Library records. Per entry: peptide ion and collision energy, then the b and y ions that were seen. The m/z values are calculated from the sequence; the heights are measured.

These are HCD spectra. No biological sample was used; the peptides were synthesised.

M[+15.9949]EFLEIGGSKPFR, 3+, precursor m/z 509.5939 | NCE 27
277.085   233 (b2)
374.709   290 (y7++)
419.240   229 (y3)
424.154   95 (b3)
431.251   478 (y8++)
495.772   578 (y9++)
552.314   794 (y10++)
625.848   999 (y11++)
666.280   203 (b5)
690.370   614 (y12++)
691.389   103 (y6)
748.410   342 (y7)
861.494   248 (y8)

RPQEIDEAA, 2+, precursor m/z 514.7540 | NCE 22
161.092   295 (y2)
254.161   50 (b2)
290.135   27 (y3)
312.677   6 (b5++)
370.190   56 (b6++)
382.220   22 (b3)
405.162   29 (y4)
434.712   590 (b7++)
470.230   952 (b8++)
511.262   56 (b4)
518.246   11 (y5)
624.346   185 (b5)
647.288   3 (y6)
739.373   182 (b6)
775.347   12 (y7)
868.416   999 (b7)
939.453   213 (b8)

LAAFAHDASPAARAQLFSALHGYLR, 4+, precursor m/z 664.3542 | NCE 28
175.119   183 (y1)
185.128   337 (b2)
256.166   286 (b3)
288.203   62 (y2)
323.177   595 (y5++)
379.719   128 (y6++)
403.234   104 (b4)
415.238   47 (y7++)
451.266   65 (y3)
458.754   58 (y8++)
474.271   94 (b5)
491.243   24 (b10++)
508.288   709 (y4)
531.283   31 (b16+++)
532.288   29 (y9++)
590.997   125 (y16+++)
609.316   38 (b18+++)
611.330   120 (b6)
620.008   65 (y17+++)
640.331   61 (b13++)
643.687   165 (y18+++)
645.347   624 (y5)
652.859   30 (y11++)
682.029   300 (y19+++)
716.376   133 (b21+++)
726.357   106 (b7)
727.715   999 (y20+++)
735.383   83 (b22+++)
739.879   134 (b15++)
751.394   406 (y21+++)
758.431   145 (y6)
766.428   41 (y13++)
796.421   217 (b16++)
800.417   186 (y22+++)
824.096   310 (y23+++)
827.433   35 (b24+++)
829.468   87 (y7)
847.775   103 (y24+++)
869.955   85 (b17++)
884.426   63 (b9)
885.992   143 (y16++)
913.471   117 (b18++)
916.500   108 (y8)
929.508   89 (y17++)
948.989   348 (b19++)
965.026   157 (y18++)
1005.531   276 (b20++)
1022.540   199 (y19++)

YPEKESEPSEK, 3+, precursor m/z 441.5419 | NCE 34
147.113   464 (y1)
230.624   148 (y4++)
261.123   35 (b2)
276.155   118 (y2)
363.187   205 (y3)
390.166   28 (b3)
460.240   999 (y4)
467.230   169 (y8++)
580.278   298 (y10++)
676.315   177 (y6)
805.357   282 (y7)
933.452   240 (y8)
1062.495   92 (y9)